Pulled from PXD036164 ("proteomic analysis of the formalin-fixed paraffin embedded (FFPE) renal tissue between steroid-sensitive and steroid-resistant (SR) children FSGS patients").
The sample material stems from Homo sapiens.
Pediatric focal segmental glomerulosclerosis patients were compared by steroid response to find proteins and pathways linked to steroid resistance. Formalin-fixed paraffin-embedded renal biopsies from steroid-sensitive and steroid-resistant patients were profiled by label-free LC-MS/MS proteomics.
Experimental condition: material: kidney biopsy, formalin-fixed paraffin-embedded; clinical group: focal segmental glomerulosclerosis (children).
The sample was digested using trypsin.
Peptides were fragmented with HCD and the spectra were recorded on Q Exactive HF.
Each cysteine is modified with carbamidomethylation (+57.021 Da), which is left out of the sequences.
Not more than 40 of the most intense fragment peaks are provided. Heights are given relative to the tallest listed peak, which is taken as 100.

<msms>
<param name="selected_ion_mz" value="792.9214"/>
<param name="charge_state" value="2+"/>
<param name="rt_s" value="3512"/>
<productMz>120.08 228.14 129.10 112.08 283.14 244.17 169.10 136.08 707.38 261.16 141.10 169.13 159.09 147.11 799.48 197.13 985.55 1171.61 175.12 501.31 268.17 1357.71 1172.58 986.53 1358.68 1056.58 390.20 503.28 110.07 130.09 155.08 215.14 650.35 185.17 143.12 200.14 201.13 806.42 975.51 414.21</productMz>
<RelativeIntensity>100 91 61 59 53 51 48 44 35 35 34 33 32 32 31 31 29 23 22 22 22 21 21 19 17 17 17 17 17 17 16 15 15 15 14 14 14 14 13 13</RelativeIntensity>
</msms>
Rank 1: AK(fo)WDAWNALGSLPK
Match confidence: 60%
Could also be: (fo)-AKWDAWNALGSLPK (30%)
Species: Homo sapiens
Annotated peaks (top candidate): 228.14 -> b2, 129.10 -> y1-H2O, 244.17 -> y2, 159.09 -> imm(W), 147.11 -> y1, 799.48 -> y8, 985.55 -> y9, 1171.61 -> y11, 501.31 -> y5, 1357.71 -> y12, 1056.58 -> y10, 130.09 -> y1-NH3, 200.14 -> a2, 414.21 -> b3